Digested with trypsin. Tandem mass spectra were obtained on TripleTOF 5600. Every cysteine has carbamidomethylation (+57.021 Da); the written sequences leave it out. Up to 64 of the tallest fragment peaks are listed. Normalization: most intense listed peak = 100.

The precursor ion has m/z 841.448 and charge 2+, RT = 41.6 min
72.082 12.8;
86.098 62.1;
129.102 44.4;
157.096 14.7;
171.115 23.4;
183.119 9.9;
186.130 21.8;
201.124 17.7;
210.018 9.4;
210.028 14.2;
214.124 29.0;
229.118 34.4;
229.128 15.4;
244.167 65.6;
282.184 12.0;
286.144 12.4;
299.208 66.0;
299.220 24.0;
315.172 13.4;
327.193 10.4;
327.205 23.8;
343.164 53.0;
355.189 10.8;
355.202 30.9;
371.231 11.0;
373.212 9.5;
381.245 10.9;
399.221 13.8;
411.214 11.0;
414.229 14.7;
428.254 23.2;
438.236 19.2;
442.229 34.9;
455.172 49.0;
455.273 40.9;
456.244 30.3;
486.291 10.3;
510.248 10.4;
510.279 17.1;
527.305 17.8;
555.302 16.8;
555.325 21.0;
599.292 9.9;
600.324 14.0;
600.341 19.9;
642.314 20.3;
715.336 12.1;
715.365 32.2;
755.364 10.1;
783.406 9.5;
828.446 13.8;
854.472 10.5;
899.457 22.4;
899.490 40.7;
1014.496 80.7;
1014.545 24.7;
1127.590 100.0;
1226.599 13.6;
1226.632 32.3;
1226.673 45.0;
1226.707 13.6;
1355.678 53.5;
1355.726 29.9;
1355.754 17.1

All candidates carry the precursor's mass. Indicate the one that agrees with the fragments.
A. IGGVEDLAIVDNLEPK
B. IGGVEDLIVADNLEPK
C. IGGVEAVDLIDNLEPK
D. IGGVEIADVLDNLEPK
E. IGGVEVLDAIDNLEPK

E fits best. Matched ions (b and y): 10 for A, 10 for B, 12 for C, 12 for D and 15 for E.

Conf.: 0.99
Ion assignments: 244.167 y2 | 373.212 y3 | 486.291 y4 | 600.341 y5 | 715.365 y6 | 828.446 y7 | 899.490 y8 | 1014.496 y9 | 1127.590 y10 | 1226.673 y11 | 1355.726 y12 | 171.115 b2 | 327.205 b4 | 456.244 b5 | 555.325 b6 | 854.472 b9 | 129.102 y1-18 | 355.202 y3-18 | 555.302 y10-18^2 | 438.236 b5-18 | 299.208 a4 | 428.254 a5 | 201.124 int. VE-28 | 229.118 int. VE | 286.144 int. GVE | 343.164 int. IDN | 72.082 V immonium | 86.098 L/I immonium